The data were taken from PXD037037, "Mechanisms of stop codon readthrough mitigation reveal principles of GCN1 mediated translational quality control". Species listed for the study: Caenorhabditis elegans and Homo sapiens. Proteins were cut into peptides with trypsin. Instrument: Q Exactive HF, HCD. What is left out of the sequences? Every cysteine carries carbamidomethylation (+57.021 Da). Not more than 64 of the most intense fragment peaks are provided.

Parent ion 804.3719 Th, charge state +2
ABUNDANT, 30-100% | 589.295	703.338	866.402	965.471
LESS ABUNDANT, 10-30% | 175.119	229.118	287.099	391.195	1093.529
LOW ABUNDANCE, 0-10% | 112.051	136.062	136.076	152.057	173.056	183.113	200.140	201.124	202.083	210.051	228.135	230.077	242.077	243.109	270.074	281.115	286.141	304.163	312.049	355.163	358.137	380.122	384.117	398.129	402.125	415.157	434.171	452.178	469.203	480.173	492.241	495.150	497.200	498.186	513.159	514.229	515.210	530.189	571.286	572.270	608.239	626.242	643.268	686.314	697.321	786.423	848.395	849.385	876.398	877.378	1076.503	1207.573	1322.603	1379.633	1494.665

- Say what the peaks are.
  - immonium Y, 136.076
- int. DG, 173.056
- y1, 175.119
- int. QV-28, 200.140
- a2, 201.124
- int. N[Deamidated]N-28, 202.083
- int. QV, 228.135
- b2, 229.118
- int. N[Deamidated]N, 230.077
- int. NQ, 243.109
- b3, 286.141
- int. GN[Deamidated]N, 287.099
- y2, 304.163
- int. N[Deamidated]NQ, 358.137
- y3, 391.195
- int. DGN[Deamidated]N, 402.125
- int. GN[Deamidated]NQ, 415.157
- y4, 492.241
- b5-18, 497.200
- b5-17, 498.186
- b5, 515.210
- y5-18, 571.286
- y5-17, 572.270
- y5, 589.295
- b6-17, 626.242
- b6, 643.268
- y6-17, 686.314
- y6, 703.338
- y7-18, 848.395
- y7, 866.402
- y8, 965.471
- y9-17, 1076.503
- y9, 1093.529
- y10, 1207.573
- y11, 1322.603
- y12, 1379.633

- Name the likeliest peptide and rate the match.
  LDGN[Deamidated]NQVYNPTSER (high, 98%)

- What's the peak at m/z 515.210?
  That peak, m/z 515.210, is b5: the first 5 residues (LDGNN), charge 1+.

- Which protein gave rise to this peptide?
  Lysosome-Related Organelle protein (lro-1, Q23179, Caenorhabditis elegans), residues 376 to 389.